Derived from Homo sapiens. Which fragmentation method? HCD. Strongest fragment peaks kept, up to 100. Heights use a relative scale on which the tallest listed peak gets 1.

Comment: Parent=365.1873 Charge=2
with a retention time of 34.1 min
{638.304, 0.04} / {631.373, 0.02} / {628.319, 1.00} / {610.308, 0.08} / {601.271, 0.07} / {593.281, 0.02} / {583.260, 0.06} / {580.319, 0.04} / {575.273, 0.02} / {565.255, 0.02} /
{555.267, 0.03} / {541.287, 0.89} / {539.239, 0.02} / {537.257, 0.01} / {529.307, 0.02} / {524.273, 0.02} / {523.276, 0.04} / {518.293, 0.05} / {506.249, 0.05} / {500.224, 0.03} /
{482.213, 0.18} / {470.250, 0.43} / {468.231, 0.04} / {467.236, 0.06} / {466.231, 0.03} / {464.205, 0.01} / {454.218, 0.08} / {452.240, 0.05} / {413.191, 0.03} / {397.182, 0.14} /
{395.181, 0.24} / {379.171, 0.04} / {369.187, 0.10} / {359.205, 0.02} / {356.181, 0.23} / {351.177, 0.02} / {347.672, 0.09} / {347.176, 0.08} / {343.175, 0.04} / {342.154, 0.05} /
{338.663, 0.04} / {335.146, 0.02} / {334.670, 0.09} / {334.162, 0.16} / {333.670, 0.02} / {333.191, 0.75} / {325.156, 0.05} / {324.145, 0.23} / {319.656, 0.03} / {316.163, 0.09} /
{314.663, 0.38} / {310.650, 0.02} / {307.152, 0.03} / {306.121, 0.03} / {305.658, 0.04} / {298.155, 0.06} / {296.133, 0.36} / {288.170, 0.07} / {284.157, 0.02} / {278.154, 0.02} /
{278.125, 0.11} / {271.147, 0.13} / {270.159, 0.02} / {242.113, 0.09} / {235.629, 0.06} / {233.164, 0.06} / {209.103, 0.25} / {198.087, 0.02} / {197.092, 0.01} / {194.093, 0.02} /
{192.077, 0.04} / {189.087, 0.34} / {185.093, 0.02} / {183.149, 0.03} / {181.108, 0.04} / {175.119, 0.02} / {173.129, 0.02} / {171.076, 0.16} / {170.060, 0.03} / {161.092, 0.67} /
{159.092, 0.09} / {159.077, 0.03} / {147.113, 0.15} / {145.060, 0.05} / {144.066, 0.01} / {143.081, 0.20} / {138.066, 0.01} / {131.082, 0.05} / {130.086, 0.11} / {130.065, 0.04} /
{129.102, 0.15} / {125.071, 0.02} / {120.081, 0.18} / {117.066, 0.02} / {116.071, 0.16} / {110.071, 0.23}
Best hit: TSAHWK
Estimated confidence: 98%
Modified residues: none | Cleavages seen: 5 of 5 | Source protein: E3 ubiquitin-protein ligase UBR4 (UBR4, Q5T4S7) | Protein's organism: Homo sapiens | Residues the ladder does not order: none
Identified fragments:
110.071 → imm(H)
129.102 → y1-H2O
130.086 → y1-NH3
131.082 → int(SA-CO)
147.113 → y1
159.077 → int(SA)
159.092 → imm(W)
161.092 → a2
171.076 → b2-H2O
181.108 → int(AH-CO)
189.087 → b2
209.103 → int(AH)
242.113 → b3-H2O
271.147 → y4++
278.125 → int(SAH-H2O)
296.133 → int(SAH)
305.658 → y5-H2O++
314.663 → y5++
316.163 → y2-NH3
324.145 → int(HW)
333.191 → y2
356.181 → precursor-H2O++
369.187 → a4
379.171 → b4-H2O
395.181 → int(AHW)
397.182 → b4
452.240 → y3-H2O
470.250 → y3
482.213 → int(SAHW)
523.276 → y4-H2O
541.287 → y4
555.267 → a5
565.255 → b5-H2O
583.260 → b5
610.308 → y5-H2O
628.319 → y5